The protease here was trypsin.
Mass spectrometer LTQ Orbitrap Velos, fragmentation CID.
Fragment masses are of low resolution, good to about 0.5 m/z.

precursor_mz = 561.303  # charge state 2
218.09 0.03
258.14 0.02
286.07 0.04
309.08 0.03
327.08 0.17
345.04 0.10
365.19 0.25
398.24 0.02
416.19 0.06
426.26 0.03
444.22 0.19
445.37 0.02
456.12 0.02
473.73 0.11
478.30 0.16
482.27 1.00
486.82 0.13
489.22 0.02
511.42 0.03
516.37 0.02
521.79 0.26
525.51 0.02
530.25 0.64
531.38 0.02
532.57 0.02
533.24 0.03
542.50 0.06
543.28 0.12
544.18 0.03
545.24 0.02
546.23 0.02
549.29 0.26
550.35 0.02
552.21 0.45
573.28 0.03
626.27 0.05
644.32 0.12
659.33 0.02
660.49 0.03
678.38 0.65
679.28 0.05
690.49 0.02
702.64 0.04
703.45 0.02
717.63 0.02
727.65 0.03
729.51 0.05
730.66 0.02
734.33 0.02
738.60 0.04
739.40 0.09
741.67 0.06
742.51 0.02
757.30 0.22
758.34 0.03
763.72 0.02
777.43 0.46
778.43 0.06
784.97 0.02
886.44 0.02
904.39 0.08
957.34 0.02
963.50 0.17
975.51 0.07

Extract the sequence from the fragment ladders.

Given a precursor m/z of 561.303 and a charge of 2+, the neutral mass equals 1120.591 Da.

y ladder (C-terminus first), start = water + proton (19.018):
y2 218.09: +199.07 = a gap consistent with A + K/Q
y3 365.19: +147.10 = F
y4 478.30: +113.11 = L/I
y5 549.29: +70.99 = A
y6 678.38: +129.09 = E
y7 777.43: +99.05 = V
y8 963.50: +186.07 = W
From the final y ion to the whole peptide (MH+): 158.10 = a gap consistent with A + S, or G + T

We read the b series from the N-terminus, starting from a proton (1.007):
b 345.04: +344.03 = residues not identified by this step
b 444.22: +99.18 = V
b 573.28: +129.06 = E
b 644.32: +71.04 = A
b 757.30: +112.98 = L/I
b 904.39: +147.09 = F
b 975.51: +71.12 = A
Step from the last b ion to MH+ less water: 128.08 = K/Q

Together the steps give <158.10>WVEALFA(K/Q), with each open stretch written as its mass. I and L are not distinguished.

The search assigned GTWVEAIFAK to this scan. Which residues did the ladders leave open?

158.10 Da is GT, whose residues add up to 158.069.
Whole peptide: calculated 1120.592 Da, measured 1120.591.

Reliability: 0.99
Marked peaks:
218.09,y2
365.19,y3
478.30,y4
549.29,y5
678.38,y6
777.43,y7
963.50,y8
482.27,y8++
345.04,b3
444.22,b4
573.28,b5
644.32,b6
757.30,b7
904.39,b8
975.51,b9
327.08,b3-H2O
426.26,b4-H2O
626.27,b6-H2O
739.40,b7-H2O
886.44,b8-H2O
416.19,a4
552.21,precursor-H2O++
445.37,b4 iso1
550.35,y5 iso1
679.28,y6 iso1
758.34,b7 iso1
778.43,y7 iso1